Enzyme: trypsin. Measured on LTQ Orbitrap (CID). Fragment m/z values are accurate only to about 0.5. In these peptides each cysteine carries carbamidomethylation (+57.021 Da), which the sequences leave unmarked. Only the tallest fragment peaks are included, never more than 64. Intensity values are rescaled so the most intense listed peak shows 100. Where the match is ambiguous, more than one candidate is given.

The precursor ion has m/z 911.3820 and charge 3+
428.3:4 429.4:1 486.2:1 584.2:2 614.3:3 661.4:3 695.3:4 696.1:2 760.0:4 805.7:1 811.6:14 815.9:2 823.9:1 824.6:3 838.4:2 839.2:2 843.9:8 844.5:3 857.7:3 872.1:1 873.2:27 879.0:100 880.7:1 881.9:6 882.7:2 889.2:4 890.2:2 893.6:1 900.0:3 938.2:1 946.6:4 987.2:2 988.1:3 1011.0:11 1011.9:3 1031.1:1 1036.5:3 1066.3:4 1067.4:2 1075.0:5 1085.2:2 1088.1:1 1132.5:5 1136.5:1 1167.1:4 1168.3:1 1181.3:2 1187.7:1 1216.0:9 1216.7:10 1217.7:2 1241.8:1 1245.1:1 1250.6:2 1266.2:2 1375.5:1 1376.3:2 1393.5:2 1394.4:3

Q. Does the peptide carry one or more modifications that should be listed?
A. Yes, it bears phosphorylation on S4.

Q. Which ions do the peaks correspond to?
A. y6 661.4; y8 857.7; y13²⁺ 760.0; y14²⁺ 824.6; y15²⁺ 881.9; y16²⁺ 946.6; y17²⁺ 1011.0; y18²⁺ 1075.0; y19²⁺ 1132.5; y20²⁺ 1216.0; b17²⁺ 1036.5; y15-H2O²⁺ 873.2; y20-H3PO4²⁺ 1167.1; b6-H3PO4 614.3; b15-H3PO4²⁺ 889.2; prec-H3PO4³⁺ 879.0

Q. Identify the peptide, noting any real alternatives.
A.
- SDVS[+79.9663]DQEEDEESERCPVSINLSK (0.90)
- S[+79.9663]DVSDQEEDEESERCPVSINLSK (0.05)

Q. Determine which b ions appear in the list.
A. b17.

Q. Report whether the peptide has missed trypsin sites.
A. 1 skipped, after R14.